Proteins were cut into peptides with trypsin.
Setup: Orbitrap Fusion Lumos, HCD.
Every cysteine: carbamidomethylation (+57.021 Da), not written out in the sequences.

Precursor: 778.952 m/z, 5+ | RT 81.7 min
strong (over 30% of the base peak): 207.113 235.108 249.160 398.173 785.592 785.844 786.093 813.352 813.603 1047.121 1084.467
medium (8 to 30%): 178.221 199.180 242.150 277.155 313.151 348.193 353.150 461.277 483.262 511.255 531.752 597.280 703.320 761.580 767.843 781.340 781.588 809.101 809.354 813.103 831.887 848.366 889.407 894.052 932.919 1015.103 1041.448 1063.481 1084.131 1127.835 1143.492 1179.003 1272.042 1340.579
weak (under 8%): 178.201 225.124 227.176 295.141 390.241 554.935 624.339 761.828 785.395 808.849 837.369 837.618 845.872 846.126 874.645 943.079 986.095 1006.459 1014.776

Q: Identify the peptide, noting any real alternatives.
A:
#1 YAYLLQPSQFHGEACNFSDKEVEDCVTNRPCR (prob. 99%)

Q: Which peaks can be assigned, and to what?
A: 1047.121 (y26^3) | 207.113 (a2) | 235.108 (b2) | 398.173 (b3) | 531.752 (y8^2) | 932.919 (y15^2) | 348.193 (int AYL) | 1272.042 (y21^2) | 1015.103 (y25^3 isotope) | 894.052 (y22^3) | 831.887 (y13^2) | 511.255 (b4) | 767.843 (y12^2) | 703.320 (y11^2) | 889.407 (y14^2) | 848.366 (y21^3) | 1063.481 (y17^2) | 483.262 (a4) | 1179.003 (y19^2) | 597.280 (int PSQFH) | 1143.492 (y18^2) | 1340.579 (y22^2) | 313.151 (int QPS) | 461.277 (int AYLL) | 390.241 (int YLL) | 1006.459 (y16^2) | 295.141 (int QPS-H2O) | 785.395 (y6-H2O) | 1014.776 (y25^3) | 624.339 (b5) | 943.079 (y23^3) | 554.935 (y13^3)

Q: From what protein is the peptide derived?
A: Complement component C8 beta chain (EGK_00817, G7MH97), residues 86 to 117.

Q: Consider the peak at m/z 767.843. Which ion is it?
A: The peak at m/z 767.843 belongs to y12^2, i.e. the last 12 residues (EVEDCVTNRPCR), charge 2+.

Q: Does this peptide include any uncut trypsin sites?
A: 1 skipped, after K20.